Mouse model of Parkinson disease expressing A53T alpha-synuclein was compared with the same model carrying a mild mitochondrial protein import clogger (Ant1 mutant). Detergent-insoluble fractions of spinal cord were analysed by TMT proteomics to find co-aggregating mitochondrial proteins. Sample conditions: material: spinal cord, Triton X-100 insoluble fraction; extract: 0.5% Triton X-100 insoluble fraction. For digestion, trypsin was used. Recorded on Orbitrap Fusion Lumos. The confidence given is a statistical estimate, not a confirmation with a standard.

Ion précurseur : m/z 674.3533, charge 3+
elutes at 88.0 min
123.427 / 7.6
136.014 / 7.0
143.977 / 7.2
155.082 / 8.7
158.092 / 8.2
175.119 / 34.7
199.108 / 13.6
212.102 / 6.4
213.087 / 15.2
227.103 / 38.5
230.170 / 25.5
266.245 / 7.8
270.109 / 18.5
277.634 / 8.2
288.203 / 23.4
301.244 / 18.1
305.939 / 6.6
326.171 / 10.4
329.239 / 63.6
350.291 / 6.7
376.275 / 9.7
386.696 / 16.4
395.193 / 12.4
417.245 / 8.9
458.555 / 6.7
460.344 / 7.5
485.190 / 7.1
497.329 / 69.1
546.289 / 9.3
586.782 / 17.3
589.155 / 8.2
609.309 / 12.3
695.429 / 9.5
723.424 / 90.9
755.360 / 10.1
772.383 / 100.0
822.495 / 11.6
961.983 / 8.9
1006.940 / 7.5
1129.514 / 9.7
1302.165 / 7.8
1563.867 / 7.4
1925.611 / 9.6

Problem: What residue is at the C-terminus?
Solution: Arginine, written R.

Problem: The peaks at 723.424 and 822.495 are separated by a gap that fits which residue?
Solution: For a gap of 99.071, the match is valine (V), with residue mass 99.068.

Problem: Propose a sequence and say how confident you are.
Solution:
* [+229.1629]-VPAPEVASGPDPEEEIR - 0.99

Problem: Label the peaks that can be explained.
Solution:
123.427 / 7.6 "?"
136.014 / 7.0 "?"
143.977 / 7.2 "?"
155.082 / 8.7 "int GP"
158.092 / 8.2 "y1-NH3+"
175.119 / 34.7 "y1+"
199.108 / 13.6 "int PE-CO"
212.102 / 6.4 "?"
213.087 / 15.2 "int PD"
227.103 / 38.5 "int PE"
230.170 / 25.5 "cleaved tag"
266.245 / 7.8 "?"
270.109 / 18.5 "int GPD"
277.634 / 8.2 "?"
288.203 / 23.4 "y2+"
301.244 / 18.1 "a1+"
305.939 / 6.6 "?"
326.171 / 10.4 "int PEV"
329.239 / 63.6 "b1+"
350.291 / 6.7 "?"
376.275 / 9.7 "?"
386.696 / 16.4 "y6++"
395.193 / 12.4 "int PAPE"
417.245 / 8.9 "y3+"
458.555 / 6.7 "?"
460.344 / 7.5 "?"
485.190 / 7.1 "int PEEE"
497.329 / 69.1 "b3+"
546.289 / 9.3 "y4+"
586.782 / 17.3 "?"
589.155 / 8.2 "?"
609.309 / 12.3 "?"
695.429 / 9.5 "a5+"
723.424 / 90.9 "b5+"
755.360 / 10.1 "y6-NH3+"
772.383 / 100.0 "y6+"
822.495 / 11.6 "b6+"
961.983 / 8.9 "?"
1006.940 / 7.5 "?"
1129.514 / 9.7 "?"
1302.165 / 7.8 "?"
1563.867 / 7.4 "?"
1925.611 / 9.6 "?"

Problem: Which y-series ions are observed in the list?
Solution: y1, y2, y3, y4 and y6.

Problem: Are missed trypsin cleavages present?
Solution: No site was missed.

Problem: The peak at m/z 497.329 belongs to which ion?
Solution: The peak at m/z 497.329 is b3+: the first 3 residues (VPA), charge 1+.